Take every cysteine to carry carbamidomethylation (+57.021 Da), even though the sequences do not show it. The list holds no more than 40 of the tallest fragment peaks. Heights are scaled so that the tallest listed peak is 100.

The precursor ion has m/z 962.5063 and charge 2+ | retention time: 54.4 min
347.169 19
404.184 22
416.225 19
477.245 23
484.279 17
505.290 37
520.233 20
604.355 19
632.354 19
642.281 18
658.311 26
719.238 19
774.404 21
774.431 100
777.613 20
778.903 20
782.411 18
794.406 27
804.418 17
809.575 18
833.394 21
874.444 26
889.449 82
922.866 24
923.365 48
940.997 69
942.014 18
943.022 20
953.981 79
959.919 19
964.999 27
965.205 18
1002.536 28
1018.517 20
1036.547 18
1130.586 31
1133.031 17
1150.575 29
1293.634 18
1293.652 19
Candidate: FGIAAK(carb)YQLDPTASISAK
Assignment confidence: 35%
Precursor neutral mass: 1922.998 Da
Ions assigned: y5+ 505.290 | YQLD internal 520.233 | y8+ 774.431 | b7+ 794.406 | y9+ 889.449 | p-NH3++ 953.981 | y10+ 1002.536 | b9-NH3+ 1018.517 | y11+ 1130.586 | b10+ 1150.575 | y12+ 1293.652

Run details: Experimental condition: organism: Macaca fascicularis; material: sperm. For digestion, trypsin was used. Acquisition was done on timsTOF Pro.